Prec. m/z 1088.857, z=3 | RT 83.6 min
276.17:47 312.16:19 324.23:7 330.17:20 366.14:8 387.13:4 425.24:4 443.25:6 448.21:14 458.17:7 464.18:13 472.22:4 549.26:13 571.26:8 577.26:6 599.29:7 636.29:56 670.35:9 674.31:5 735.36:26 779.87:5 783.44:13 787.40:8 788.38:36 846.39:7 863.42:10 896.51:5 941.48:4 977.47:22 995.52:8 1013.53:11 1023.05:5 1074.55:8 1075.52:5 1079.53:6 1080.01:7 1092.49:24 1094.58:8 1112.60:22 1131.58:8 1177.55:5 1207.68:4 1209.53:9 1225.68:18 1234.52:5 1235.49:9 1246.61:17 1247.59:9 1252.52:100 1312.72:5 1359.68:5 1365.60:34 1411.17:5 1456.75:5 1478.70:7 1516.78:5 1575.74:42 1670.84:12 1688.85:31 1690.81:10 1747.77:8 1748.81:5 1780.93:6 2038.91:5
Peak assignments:
mz,ion
276.17,y2
312.16,b3-H2O
324.23,PLI internal
330.17,b3
425.24,b4-H2O
443.25,b4
448.21,y4
549.26,y5
599.29,PLIC[Carbamidomethyl]D internal
636.29,y6
735.36,y7
788.38,y14++
846.39,y8-NH3
863.42,y8
941.48,b19-NH3++
977.47,y9
995.52,b10-H2O
1013.53,b10
1092.49,y10
1094.58,b11-H2O
1112.60,b11
1225.68,b12
1234.52,y11-H2O
1235.49,y11-NH3
1252.52,y11
1312.72,b13
1365.60,y12
1411.17,y27++
1478.70,y13
1575.74,y14
1670.84,b17-H2O
1688.85,b17
2038.91,y19
Rank 1: ESLLDGGNKVVISGFGDPLIC[Carbamidomethyl]DNQVSTGDTR via the M+1 peak
Probability correct: 90%
Modified residues: carbamidomethylation on C21; Molecular formula: C137H223N39O51S; Protein: Agrin (AGRN, O00468); Position in protein: 83-113; Protein's organism: Homo sapiens; Precursor neutral mass: 3263.549 Da (M+1 peak); Residues whose order the peaks leave open: E1-L3, D5-V10, G14-D17, G28-D29, T30-R31

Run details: Sample organism: Homo sapiens. Sample details: material: lung tissue; clinical group: adjacent non-malignant lung tissue; method: nanoLC-MS/MS, Q Exactive Plus, data-dependent, label-free. The protease used was trypsin. Fragmentation | HCD.